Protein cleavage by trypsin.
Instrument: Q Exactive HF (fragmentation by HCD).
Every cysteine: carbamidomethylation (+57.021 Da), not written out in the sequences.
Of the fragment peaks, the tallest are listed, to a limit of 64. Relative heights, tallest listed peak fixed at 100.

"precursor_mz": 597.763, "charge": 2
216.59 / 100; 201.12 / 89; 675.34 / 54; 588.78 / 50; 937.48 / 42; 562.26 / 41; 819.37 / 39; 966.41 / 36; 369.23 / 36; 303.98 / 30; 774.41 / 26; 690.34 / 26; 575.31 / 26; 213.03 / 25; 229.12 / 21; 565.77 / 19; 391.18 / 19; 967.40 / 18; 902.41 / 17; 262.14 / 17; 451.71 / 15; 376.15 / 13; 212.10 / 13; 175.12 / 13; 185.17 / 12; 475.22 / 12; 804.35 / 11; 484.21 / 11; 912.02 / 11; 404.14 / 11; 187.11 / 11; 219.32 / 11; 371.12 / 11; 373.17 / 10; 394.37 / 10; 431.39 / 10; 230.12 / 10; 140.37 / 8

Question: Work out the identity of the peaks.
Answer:
* 262.14 = y(2)
* 391.18 = y(3)
* 575.31 = y(5)
* 690.34 = y(6)
* 819.37 = y(7)
* 966.41 = y(8)
* 229.12 = b(2)
* 376.15 = b(3)
* 804.35 = b(7)
* 373.17 = y(3)-H2O
* 902.41 = y(8)-CH4SO
* 201.12 = a(2)
* 565.77 = prec-CH4SO²⁺

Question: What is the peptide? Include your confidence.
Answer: DIM(ox)EDAIEDK
Confidence: 99%